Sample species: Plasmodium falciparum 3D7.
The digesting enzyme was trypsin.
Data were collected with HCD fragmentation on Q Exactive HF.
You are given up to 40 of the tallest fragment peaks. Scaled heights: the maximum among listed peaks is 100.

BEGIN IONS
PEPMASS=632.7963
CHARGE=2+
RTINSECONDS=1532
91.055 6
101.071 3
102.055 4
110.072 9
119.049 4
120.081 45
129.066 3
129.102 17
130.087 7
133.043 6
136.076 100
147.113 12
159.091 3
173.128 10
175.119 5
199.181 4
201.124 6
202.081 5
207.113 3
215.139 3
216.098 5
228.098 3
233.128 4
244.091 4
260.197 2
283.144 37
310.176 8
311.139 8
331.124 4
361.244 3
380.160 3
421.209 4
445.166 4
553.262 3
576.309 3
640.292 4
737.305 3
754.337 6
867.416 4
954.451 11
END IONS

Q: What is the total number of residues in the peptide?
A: Number of residues: 10.

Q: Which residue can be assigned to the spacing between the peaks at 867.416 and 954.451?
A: Here the gap is 87.035, a match for serine (S) with its residue mass of 87.032.

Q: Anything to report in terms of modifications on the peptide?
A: The answer is no.

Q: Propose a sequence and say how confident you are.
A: YFSLNSNEYK
P(correct): 0.99

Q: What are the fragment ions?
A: 147.113 y1; 310.176 y2; 553.262 y4; 640.292 y5; 754.337 y6; 867.416 y7; 954.451 y8; 311.139 b2; 129.102 y1-H2O; 130.087 y1-NH3; 421.209 y3-H2O; 737.305 y6-NH3; 380.160 b3-H2O; 283.144 a2; 173.128 internal-SL-CO; 201.124 internal-SL; 202.081 internal-NS; 216.098 internal-NE-CO; 244.091 internal-NE; 331.124 internal-SNE; 445.166 internal-NSNE; 102.055 imm E; 120.081 imm F; 136.076 imm Y

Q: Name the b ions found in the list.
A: b2.

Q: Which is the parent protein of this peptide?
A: Protein phosphatase PPM8, putative (PF3D7_1135100, Q8II13), residues 359 to 368.

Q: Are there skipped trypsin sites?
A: Missed cleavages: none.

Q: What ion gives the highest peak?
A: The signal at m/z 136.076 corresponds to imm Y, namely the immonium ion of tyrosine.